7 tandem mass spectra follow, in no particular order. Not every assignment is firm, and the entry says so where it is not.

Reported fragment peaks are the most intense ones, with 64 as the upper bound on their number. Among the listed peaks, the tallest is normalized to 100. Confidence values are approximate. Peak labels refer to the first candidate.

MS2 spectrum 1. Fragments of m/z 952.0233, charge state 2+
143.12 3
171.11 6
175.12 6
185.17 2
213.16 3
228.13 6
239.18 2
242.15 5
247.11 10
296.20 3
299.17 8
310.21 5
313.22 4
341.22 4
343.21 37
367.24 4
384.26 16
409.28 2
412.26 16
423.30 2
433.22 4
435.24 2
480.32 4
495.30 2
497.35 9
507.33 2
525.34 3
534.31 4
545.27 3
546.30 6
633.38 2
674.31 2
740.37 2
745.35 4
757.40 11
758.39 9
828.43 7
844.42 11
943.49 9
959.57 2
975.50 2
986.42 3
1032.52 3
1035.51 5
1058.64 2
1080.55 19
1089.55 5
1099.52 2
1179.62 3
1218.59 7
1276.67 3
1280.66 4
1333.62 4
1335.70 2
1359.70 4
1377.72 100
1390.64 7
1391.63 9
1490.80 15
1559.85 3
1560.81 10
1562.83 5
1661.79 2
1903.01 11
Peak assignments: 175.12: y1; 343.21: y3; 545.27: y5; 674.31: y6; 745.35: y7; 844.42: y8; 943.49: y9; 1080.55: y10; 1179.62: y11; 1280.66: y12; 1377.72: y13; 1490.80: y14; 171.11: b2; 228.13: b3; 341.22: b4; 412.26: b5; 525.34: b6; 959.57: b10; 1058.64: b11; 1559.85: b16; 1359.70: y13-H2O; 507.33: b6-H2O; 143.12: a2; 313.22: a4; 384.26: a5; 497.35: a6; 242.15: internal-GLA; 435.24: internal-PTVH; 534.31: internal-PTVHV; 633.38: internal-PTVHVV
Leading candidate: GLGLALPTVHVVAESDPAR via the M+1 peak (confidence 99%)

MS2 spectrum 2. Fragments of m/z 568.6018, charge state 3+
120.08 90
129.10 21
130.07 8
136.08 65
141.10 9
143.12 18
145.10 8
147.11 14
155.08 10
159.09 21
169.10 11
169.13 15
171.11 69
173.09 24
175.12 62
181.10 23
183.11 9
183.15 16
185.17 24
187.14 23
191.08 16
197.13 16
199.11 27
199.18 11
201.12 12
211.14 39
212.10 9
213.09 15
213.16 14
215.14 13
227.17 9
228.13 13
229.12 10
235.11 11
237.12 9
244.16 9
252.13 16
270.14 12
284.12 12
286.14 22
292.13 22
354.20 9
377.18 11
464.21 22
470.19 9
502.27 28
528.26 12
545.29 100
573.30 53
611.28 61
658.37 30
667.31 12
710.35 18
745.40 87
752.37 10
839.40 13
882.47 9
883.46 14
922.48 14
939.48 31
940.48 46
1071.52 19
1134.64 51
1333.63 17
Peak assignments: 175.12: y1; 377.18: y3; 464.21: y4; 611.28: y5; 710.35: y6; 839.40: y7; 211.14: b2; 502.27: b4; 573.30: b5; 183.15: a2; 120.08: imm(F); 136.08: imm(Y)
Leading candidate: [+26.0157]-LAYQAYEEVFSSDR (confidence 90%)
Precursor error: -0.2 ppm

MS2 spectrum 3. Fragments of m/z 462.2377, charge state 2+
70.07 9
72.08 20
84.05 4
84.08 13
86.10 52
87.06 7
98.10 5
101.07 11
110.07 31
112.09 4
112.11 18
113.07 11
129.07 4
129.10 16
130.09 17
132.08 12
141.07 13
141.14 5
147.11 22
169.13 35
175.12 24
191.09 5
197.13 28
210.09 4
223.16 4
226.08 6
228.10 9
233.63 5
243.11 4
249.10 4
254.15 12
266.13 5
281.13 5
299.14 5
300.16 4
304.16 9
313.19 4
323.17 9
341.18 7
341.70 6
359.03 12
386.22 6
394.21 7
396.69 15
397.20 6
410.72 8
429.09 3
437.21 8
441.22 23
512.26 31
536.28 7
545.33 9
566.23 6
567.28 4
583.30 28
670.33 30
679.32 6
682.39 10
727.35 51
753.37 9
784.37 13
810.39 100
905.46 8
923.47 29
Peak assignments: 175.12: y1; 304.16: y2; 441.22: y3; 512.26: y4; 583.30: y5; 670.33: y6; 727.35: y7; 784.37: y8; 197.13: b2; 254.15: b3; 341.18: b4; 323.17: b4-H2O; 394.21: b5-H2O; 112.11: a1; 169.13: a2; 313.19: a4; 923.47: precursor; 84.05: imm(E-H2O); 86.10: imm(L/I); 110.07: imm(H); 112.09: imm(R-NH3)
Leading candidate: [+26.0157]-LGGSAAHER (confidence 85%); anything else (confidence 15%)
Precursor error: -1.3 ppm

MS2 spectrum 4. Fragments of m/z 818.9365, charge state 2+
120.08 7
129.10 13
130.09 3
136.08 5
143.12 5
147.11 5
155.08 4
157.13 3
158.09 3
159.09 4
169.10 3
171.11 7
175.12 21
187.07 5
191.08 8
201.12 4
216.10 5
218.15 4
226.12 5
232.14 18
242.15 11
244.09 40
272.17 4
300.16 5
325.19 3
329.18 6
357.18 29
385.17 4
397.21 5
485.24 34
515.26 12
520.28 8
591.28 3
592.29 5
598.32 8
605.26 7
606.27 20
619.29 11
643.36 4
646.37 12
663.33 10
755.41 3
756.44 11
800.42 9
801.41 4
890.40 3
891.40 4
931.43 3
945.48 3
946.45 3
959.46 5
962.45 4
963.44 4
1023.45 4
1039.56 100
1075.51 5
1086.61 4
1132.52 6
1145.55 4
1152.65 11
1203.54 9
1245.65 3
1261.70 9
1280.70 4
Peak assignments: 175.12: y1; 232.14: y2; 515.26: y5; 643.36: y6; 756.44: y7; 1039.56: y10; 520.28: y10++; 1152.65: y11; 1280.70: y12; 244.09: b2; 357.18: b3; 485.24: b4; 598.32: b5; 158.09: y1-NH3; 216.10: a2; 329.18: a3; 169.10: internal-PA; 187.07: internal-AD; 242.15: internal-IQ; 300.16: internal-ADI; 397.21: internal-IPAD
Leading candidate: [+57.0215]-ADIQIPADIKPADGR (confidence 70%); AD[+57.0215]IQIPADIKPADGR (confidence 5%); anything else (confidence 25%)
Localization is not certain.

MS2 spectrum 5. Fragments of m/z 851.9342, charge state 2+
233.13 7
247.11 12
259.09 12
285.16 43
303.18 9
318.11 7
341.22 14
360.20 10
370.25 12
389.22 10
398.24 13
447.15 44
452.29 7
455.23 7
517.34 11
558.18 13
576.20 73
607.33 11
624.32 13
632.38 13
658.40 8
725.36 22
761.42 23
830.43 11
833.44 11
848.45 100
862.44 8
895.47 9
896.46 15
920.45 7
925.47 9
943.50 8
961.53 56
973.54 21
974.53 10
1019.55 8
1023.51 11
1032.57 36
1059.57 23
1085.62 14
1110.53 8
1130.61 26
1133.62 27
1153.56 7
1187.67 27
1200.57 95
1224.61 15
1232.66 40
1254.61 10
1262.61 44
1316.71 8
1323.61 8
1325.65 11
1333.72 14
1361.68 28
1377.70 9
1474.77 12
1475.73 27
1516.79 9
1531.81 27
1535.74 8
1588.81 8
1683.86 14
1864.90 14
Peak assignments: 658.40: y6; 973.54: y9; 1187.67: y11; 1316.71: y12
Leading candidate: AADQETLDTVVAAIER via the M+1 peak (confidence 45%); YTLTGGGQYTAQIMAK (confidence 15%); anything else (confidence 40%)
More than one peptide fits the precursor and some of the fragments.

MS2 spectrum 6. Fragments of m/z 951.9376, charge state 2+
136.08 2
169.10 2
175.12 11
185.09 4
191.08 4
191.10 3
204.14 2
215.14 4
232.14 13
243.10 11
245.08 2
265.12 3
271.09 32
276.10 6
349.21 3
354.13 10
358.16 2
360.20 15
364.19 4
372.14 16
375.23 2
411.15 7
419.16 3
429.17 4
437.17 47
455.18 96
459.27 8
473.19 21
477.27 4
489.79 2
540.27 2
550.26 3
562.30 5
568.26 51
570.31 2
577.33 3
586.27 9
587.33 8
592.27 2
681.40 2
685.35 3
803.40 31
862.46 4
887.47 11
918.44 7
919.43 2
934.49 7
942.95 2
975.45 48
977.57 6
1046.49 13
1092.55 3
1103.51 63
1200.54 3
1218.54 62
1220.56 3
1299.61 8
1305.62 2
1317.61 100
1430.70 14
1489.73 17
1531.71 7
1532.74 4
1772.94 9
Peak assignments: 175.12: y1; 232.14: y2; 360.20: y3; 459.27: y4; 587.33: y5; 803.40: y7; 918.44: y8; 975.45: y9; 1046.49: y10; 1103.51: y11; 1218.54: y12; 1317.61: y13; 1430.70: y14; 271.09: b2; 372.14: b3; 473.19: b4; 586.27: b5; 685.35: b6; 570.31: y5-NH3; 1200.54: y12-H2O; 1299.61: y13-H2O; 354.13: b3-H2O; 455.18: b4-H2O; 568.26: b5-H2O; 243.10: a2; 215.14: internal-TI
Leading candidate: [+26.0157]-DETTIVDGAGDSEQVQGR (confidence 85%); anything else (confidence 15%)
Precursor error: +0.2 ppm

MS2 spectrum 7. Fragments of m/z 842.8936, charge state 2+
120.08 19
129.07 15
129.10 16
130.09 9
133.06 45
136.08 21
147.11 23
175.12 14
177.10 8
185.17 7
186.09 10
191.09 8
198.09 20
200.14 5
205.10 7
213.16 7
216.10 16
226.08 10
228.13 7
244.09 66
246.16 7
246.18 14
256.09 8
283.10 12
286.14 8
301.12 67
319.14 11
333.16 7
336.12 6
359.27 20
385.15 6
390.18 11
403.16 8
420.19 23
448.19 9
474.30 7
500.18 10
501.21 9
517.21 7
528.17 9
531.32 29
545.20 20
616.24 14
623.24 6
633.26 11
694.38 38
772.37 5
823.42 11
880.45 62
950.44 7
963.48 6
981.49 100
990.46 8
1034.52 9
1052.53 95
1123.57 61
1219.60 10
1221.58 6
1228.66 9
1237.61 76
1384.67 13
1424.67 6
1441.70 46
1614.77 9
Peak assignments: 147.11: y1; 246.18: y2; 359.27: y3; 474.30: y4; 531.32: y5; 694.38: y6; 823.42: y7; 880.45: y8; 981.49: y9; 1052.53: y10; 1123.57: y11; 1237.61: y12; 1384.67: y13; 1441.70: y14; 244.09: b2; 301.12: b3; 448.19: b4; 633.26: b6; 129.10: y1-H2O; 130.09: y1-NH3; 963.48: y9-H2O; 1034.52: y10-H2O; 1219.60: y12-H2O; 1424.67: y14-NH3; 226.08: b2-H2O; 283.10: b3-H2O; 545.20: b5-NH3; 616.24: b6-NH3; 216.10: a2; 420.19: a4; 177.10: internal-GF-CO; 185.17: internal-LV-CO; 186.09: internal-QG; 205.10: internal-GF; 213.16: internal-LV; 286.14: internal-GDL; 319.14: internal-GFN; 333.16: internal-QGF; 336.12: internal-YGD; 390.18: internal-GFNA; 120.08: imm(F); 136.08: imm(Y)
Leading candidate: N[+0.9840]QGFNAATGEYGDLVK (confidence 90%); NQ[+0.9840]GFNAATGEYGDLVK (confidence 5%)
Localization is not certain.
Precursor error: -0.8 ppm

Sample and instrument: The biological material was derived from Streptomyces rimosus subsp. rimosus. Digestion protease: trypsin. The instrument used was Q Exactive HF. The peak lists were processed by MaxQuant, which moves fragments of known charge to their 1+ m/z.